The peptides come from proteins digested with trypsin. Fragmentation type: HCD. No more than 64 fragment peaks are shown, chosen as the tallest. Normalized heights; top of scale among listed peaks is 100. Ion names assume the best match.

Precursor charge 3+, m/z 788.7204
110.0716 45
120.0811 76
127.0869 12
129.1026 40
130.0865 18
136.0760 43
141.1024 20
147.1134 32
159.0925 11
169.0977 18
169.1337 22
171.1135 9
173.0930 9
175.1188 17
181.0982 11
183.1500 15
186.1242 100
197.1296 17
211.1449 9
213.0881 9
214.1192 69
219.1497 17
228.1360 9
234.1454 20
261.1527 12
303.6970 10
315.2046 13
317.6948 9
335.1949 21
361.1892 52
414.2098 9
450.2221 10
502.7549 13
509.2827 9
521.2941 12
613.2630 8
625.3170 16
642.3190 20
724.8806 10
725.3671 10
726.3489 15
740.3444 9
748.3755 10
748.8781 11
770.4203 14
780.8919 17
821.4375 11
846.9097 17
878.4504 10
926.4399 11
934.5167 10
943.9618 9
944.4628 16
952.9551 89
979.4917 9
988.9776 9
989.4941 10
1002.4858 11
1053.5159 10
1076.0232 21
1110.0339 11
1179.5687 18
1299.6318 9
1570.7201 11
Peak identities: [(120.0811, "immonium F"), (129.1026, "y1-H2O"), (130.0865, "y1-NH3"), (147.1134, "y1"), (159.0925, "y3-H2O++"), (169.1337, "int(VP-CO)"), (183.1500, "int(LP-CO)"), (186.1242, "a2"), (197.1296, "int(VP)"), (211.1449, "int(LP)"), (213.0881, "int(PD)"), (214.1192, "b2"), (234.1454, "y2"), (335.1949, "y3"), (361.1892, "b3"), (450.2221, "y4"), (613.2630, "int(PDEDR)"), (724.8806, "y13++"), (726.3489, "int(PDEDRL)"), (846.9097, "y15++"), (952.9551, "y17++"), (1002.4858, "y18++"), (1076.0232, "y19++"), (1179.5687, "y11")]
Candidate: NVFVPDEDRLPGVNSFQDTSK
Estimated probability: 99%
Modifications: none; Molecular formula: C103H158N28O36; Mass error: +0.0 ppm; Explained intensity: 57%; Backbone bonds with an ion: 10 of 20; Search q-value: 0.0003; Observed mass: 2363.139 Da; Stretches of unproven order: N1-V2, P5-D6, E7-D8, R9-L10, P11-Q17